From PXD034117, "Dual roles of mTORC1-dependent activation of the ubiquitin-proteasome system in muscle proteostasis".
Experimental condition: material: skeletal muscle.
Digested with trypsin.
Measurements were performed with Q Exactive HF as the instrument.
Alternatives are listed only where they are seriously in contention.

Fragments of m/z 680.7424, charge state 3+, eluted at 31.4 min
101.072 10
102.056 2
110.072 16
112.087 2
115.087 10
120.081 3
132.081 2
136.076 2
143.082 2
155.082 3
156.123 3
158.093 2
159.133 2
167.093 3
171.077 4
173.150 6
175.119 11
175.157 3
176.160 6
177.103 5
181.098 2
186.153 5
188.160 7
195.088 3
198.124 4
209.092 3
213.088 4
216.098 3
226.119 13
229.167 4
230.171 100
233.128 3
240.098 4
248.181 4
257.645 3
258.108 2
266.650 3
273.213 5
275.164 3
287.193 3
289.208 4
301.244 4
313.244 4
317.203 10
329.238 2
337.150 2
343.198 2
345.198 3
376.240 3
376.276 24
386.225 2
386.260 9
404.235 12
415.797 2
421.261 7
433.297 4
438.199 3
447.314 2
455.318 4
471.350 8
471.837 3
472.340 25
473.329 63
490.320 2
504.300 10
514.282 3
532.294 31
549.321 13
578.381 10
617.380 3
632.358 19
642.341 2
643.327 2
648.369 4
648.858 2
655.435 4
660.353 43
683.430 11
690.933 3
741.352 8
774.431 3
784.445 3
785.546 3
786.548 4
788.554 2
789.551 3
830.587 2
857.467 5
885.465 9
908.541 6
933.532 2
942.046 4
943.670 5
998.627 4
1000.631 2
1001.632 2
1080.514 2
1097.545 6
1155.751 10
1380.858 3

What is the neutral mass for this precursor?
2039.205 Da, calculated as (m/z − 1.00728) × 3.

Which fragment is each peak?
376.276 (y1), 473.329 (y2), 830.587 (y3), 415.797 (y3++), 943.670 (y4), 472.340 (y4++), 1155.751 (y6), 578.381 (y6++), 1380.858 (y8), 690.933 (y8++), 317.203 (b1), 404.235 (b2), 532.294 (b3), 660.353 (b4), 885.465 (b6), 1097.545 (b8), 784.445 (b10++), 455.318 (y2-H2O), 386.225 (b2-H2O), 514.282 (b3-H2O), 642.341 (b4-H2O), 643.327 (b4-NH3), 1080.514 (b8-NH3), 289.208 (a1), 376.240 (a2), 504.300 (a3), 632.358 (a4), 857.467 (a6), 438.199 (PQPD internal), 683.430 (PDLK[TMT6plex] internal), 908.541 (PQPDLK[TMT6plex] internal), 101.072 (immonium Q), 230.171 (tag ion)

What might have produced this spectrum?
- [TMT6plex]-SSQQPQPDLK[TMT6plex]PK[TMT6plex] - 0.99

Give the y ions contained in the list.
y1, y2, y3, y4, y6 and y8.

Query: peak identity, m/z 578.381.
The peak at m/z 578.381 is y6++: the last 6 residues (PDLKPK), charge 2+.